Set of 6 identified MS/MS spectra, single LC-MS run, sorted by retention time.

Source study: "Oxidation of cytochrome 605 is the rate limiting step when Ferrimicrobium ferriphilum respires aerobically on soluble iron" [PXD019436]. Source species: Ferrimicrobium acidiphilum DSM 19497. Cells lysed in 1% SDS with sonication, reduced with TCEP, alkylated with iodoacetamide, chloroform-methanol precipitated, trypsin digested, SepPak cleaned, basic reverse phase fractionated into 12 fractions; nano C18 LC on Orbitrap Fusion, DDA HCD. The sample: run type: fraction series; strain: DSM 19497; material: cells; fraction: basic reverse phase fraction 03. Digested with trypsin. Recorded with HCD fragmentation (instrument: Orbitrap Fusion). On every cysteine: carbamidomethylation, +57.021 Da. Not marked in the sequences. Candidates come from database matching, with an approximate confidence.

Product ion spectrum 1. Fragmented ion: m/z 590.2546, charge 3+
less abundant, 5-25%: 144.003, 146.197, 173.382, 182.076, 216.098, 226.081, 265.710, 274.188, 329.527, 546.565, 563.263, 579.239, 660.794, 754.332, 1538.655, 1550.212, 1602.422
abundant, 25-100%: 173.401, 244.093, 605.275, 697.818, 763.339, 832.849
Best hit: NEMGQGHSDHLCEVR
Confidence: strong
Other possibilities: none in contention
Ion assignments: 216.098 = a2+ | 226.081 = b2-H2O+ | 244.093 = b2+ | 274.188 = y2+ | 563.263 = y4+ | 605.275 = y10++ | 660.794 = y11-NH3++ | 697.818 = y12++ | 754.332 = y13-H2O++ | 763.339 = y13++

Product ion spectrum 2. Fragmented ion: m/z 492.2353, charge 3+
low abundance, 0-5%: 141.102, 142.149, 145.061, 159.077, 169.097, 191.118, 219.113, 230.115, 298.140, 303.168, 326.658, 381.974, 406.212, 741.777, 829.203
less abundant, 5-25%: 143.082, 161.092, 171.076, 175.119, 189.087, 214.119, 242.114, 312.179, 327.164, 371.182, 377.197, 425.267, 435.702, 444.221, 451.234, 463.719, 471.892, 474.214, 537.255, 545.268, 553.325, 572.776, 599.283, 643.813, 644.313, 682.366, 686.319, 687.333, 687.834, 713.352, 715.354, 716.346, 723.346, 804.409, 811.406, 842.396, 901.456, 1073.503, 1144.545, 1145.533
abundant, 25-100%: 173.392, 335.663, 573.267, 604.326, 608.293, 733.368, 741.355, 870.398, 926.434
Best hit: TSAAAFDEEQIHR
Confidence: very strong
Other possibilities: none in contention
Ion assignments: 161.092 = a2+ | 171.076 = b2-H2O+ | 175.119 = y1+ | 189.087 = b2+ | 214.119 = internal AAA | 230.115 = internal SAA | 242.114 = b3-H2O+ | 312.179 = y2+ | 406.212 = y6++ | 425.267 = y3+ | 463.719 = y7++ | 537.255 = y8++ | 553.325 = y4+ | 572.776 = y9++ | 599.283 = y10-H2O++ | 608.293 = y10++ | 643.813 = y11++ | 644.313 = y11++ 13C | 682.366 = y5+ | 687.333 = y12++ | 687.834 = y12++ 13C | 811.406 = y6+ | 926.434 = y7+ | 1073.503 = y8+ | 1144.545 = y9+ | 1145.533 = b11-H2O+

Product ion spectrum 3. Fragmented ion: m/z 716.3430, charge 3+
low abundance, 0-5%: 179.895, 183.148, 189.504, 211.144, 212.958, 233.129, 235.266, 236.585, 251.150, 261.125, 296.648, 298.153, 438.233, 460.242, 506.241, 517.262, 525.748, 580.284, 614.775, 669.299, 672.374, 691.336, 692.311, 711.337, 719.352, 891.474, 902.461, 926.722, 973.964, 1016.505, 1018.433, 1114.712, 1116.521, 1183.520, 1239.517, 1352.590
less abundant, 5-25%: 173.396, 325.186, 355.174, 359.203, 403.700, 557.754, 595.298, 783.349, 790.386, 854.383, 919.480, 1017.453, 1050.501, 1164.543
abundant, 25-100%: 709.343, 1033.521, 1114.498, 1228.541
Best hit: HLTGWNPLNPYANYM(ox)PSR
Confidence: very strong
Other possibilities: none in contention
Ion assignments: 183.148 = internal PL-CO | 211.144 = internal PL | 233.129 = internal PY-CO | 251.150 = b2+ | 261.125 = internal PY | 298.153 = b5++ | 325.186 = internal NPL | 355.174 = b6++ | 359.203 = y3+ | 403.700 = b7++ | 460.242 = b8++ | 506.241 = y4+ | 517.262 = b9++ | 557.754 = y9++ | 595.298 = b5+ | 614.775 = y10++ | 669.299 = y5+ | 691.336 = b6-H2O+ | 692.311 = b6-NH3+ | 709.343 = b6+ | 719.352 = y6-CH4SO+ | 783.349 = y6+ | 790.386 = y7-CH4SO+ | 854.383 = y7+ | 919.480 = b8+ | 1016.505 = b9-NH3+ | 1017.453 = y8+ | 1033.521 = b9+ | 1050.501 = y9-CH4SO+ | 1114.498 = y9+ | 1164.543 = y10-CH4SO+ | 1228.541 = y10+

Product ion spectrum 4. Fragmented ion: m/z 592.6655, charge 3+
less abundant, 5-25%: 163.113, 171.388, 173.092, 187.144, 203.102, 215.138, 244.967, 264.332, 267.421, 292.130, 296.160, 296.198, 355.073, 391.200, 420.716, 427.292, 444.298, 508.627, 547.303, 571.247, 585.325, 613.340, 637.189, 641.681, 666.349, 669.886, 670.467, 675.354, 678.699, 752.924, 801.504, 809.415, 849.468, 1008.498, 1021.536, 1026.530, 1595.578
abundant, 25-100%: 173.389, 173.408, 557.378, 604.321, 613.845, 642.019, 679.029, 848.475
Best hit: LTVLPGM(ox)TVSTIASELK
Confidence: strong
Other possibilities: none in contention
Ion assignments: 187.144 = a2+ | 215.138 = b2+ | 296.198 = b3-H2O+ | 427.292 = b4+ | 547.303 = y5+ | 666.349 = y13-H2O++ | 675.354 = y13++ | 848.475 = y8+

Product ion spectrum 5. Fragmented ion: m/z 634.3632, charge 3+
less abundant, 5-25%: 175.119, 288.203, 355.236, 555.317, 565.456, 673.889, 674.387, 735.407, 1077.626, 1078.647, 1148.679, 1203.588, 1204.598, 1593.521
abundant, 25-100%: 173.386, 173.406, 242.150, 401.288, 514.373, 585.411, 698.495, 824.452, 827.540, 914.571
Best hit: LQLAEPTAYSELALLLR
Confidence: very strong
Other possibilities: none in contention
Ion assignments: 175.119 = y1+ | 242.150 = b2+ | 288.203 = y2+ | 355.236 = b3+ | 401.288 = y3+ | 514.373 = y4+ | 555.317 = b5+ | 585.411 = y5+ | 673.889 = y12++ | 674.387 = y12++ 13C | 698.495 = y6+ | 735.407 = b7-H2O+ | 824.452 = b8+ | 827.540 = y7+ | 914.571 = y8+ | 1077.626 = y9+ | 1148.679 = y10+ | 1203.588 = b11+

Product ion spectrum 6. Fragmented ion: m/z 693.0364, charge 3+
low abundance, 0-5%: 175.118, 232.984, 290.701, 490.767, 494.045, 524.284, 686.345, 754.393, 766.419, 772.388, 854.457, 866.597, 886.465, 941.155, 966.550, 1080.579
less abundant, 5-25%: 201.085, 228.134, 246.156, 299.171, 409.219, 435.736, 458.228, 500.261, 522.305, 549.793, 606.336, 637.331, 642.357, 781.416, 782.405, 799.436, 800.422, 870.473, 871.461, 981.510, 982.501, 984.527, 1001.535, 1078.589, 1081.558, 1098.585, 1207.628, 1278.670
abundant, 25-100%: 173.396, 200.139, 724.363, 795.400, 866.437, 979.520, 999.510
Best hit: NLAGSVSGLAEVLAASDLYAR
Confidence: very strong
Other possibilities: none in contention
Ion assignments: 175.118 = y1+ | 200.139 = a2+ | 201.085 = internal AE | 228.134 = b2+ | 246.156 = y2+ | 299.171 = b3+ | 409.219 = y3+ | 522.305 = y4+ | 524.284 = b6-H2O+ | 637.331 = y5+ | 686.345 = b8+ | 724.363 = y6+ | 781.416 = b9-H2O+ | 782.405 = b9-NH3+ | 795.400 = y7+ | 799.436 = b9+ | 866.437 = y8+ | 870.473 = b10+ | 979.520 = y9+ | 999.510 = b11+ | 1078.589 = y10+ | 1081.558 = b12-NH3+ | 1098.585 = b12+ | 1207.628 = y11+ | 1278.670 = y12+